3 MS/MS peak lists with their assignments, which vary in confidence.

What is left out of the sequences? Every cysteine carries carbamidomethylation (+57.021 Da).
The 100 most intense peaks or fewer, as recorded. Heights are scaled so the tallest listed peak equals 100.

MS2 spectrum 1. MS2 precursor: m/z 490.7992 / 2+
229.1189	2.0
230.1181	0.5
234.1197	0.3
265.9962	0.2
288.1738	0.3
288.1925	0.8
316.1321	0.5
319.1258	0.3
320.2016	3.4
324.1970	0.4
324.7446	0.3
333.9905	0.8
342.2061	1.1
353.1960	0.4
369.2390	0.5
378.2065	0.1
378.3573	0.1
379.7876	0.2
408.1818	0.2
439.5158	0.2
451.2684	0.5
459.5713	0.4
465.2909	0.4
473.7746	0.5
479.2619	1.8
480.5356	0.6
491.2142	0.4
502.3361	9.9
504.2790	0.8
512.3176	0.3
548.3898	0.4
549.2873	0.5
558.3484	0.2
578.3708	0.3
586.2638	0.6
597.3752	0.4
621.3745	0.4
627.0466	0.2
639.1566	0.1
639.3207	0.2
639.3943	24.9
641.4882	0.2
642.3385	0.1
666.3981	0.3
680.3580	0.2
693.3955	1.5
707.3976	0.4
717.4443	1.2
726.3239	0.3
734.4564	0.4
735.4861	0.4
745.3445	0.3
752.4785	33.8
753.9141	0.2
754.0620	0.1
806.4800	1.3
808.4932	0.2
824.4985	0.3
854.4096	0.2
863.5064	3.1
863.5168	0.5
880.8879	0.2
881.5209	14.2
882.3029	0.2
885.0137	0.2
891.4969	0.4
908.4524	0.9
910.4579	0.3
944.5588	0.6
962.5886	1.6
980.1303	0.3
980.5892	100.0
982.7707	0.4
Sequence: VEIHK[+86.0368]LR
Probability correct: 90%
Modified residues: hydroxyisobutyrylation on K5
Molecular formula: C44H77N13O12
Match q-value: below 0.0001
Stretches of unproven order: none
Fragment ions: b2 at 229.1189, y4(2+) at 320.2016, b3 at 342.2061, a4 at 451.2684, b4 at 479.2619, y3 at 502.3361, int. IHK[+86.0368]L at 578.3708, y4 at 639.3943, b5 at 693.3955, y5 at 752.4785, b6 at 806.4800, y6-H2O at 863.5064, y6 at 881.5209, parent at 980.5892

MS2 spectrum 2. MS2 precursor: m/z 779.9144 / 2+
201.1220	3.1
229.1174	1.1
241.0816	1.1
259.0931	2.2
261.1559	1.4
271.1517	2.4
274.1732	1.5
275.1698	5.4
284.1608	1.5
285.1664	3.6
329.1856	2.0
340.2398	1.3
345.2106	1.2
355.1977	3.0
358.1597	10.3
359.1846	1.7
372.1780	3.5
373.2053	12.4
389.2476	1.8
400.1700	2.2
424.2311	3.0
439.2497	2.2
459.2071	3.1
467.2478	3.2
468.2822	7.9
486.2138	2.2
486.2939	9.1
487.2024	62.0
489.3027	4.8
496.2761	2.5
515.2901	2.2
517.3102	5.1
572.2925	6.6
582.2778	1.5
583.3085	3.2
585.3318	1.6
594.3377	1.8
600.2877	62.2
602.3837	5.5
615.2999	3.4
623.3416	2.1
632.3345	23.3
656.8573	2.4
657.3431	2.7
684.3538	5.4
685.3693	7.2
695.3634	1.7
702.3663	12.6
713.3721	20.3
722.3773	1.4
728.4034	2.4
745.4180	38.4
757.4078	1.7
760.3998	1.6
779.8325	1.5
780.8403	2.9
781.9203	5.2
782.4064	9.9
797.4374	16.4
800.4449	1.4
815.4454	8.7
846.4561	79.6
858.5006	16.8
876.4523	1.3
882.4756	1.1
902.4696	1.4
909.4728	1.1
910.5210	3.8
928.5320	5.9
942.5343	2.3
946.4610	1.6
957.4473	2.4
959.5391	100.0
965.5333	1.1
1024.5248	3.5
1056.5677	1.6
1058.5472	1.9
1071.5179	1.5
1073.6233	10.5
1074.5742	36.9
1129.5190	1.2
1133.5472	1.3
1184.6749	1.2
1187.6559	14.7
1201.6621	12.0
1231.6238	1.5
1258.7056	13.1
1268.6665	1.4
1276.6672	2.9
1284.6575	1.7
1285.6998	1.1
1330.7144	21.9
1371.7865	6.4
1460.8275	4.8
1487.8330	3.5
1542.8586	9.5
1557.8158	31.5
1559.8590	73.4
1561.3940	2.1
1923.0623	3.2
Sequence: DIEEIIDELK[+86.0368]AGK
Probability correct: 85%
Close rivals: other (confidence 15%)
Modified residues: hydroxyisobutyrylation on K10
Molecular formula: C68H115N15O26
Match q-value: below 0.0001
Stretches of unproven order: D1-I2, D7-E8, A11-K13
Fragment ions: a2 at 201.1220, b2 at 229.1174, int. EE-H2O at 241.0816, int. EE at 259.0931, y3 at 275.1698, b3 at 358.1597, int. IEE at 372.1780, a4 at 459.2071, b4 at 487.2024, y4 at 489.3027, a5 at 572.2925, b5-H2O at 582.2778, b5 at 600.2877, y5 at 602.3837, y11-H2O(2+) at 656.8573, y11-NH3(2+) at 657.3431, b6-H2O at 695.3634, b6 at 713.3721, y7 at 846.4561, b8 at 957.4473, y8 at 959.5391, y10 at 1201.6621, b10 at 1284.6575, y11 at 1330.7144

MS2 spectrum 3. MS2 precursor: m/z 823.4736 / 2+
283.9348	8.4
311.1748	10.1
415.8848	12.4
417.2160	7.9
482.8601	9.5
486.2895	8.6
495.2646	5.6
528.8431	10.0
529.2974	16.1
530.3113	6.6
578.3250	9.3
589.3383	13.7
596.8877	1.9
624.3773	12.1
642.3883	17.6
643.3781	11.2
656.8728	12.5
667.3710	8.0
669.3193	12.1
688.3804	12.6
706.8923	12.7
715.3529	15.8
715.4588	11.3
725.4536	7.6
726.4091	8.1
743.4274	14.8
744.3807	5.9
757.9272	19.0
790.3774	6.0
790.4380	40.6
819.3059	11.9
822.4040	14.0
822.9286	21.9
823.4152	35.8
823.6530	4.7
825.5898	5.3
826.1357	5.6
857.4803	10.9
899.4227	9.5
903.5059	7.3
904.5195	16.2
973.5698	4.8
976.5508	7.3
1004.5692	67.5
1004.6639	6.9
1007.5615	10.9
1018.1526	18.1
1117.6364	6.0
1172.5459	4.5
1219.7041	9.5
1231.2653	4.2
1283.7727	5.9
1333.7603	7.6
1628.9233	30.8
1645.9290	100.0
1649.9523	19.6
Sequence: ISLNTLTLNVK[+86.0368]SEK
Probability correct: 30%
Close rivals: ISLNTLTLNVKSEK[+86.0368] (confidence 5%); other (confidence 65%)
Fragment ions, taking the likeliest candidate: b5 at 529.2974, b6-H2O at 624.3773, b6 at 642.3883, b7-NH3 at 726.4091, b7 at 743.4274, y13-H2O(2+) at 757.9272, y6 at 790.4380, y7 at 903.5059, y8 at 1004.5692, y9 at 1117.6364, b11 at 1283.7727

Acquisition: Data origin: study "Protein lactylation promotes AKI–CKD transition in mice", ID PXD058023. The sample was taken from Mus musculus. For digestion, trypsin was used. The spectra were recorded on timsTOF Pro. Note that fragments of known charge are reported as if singly charged.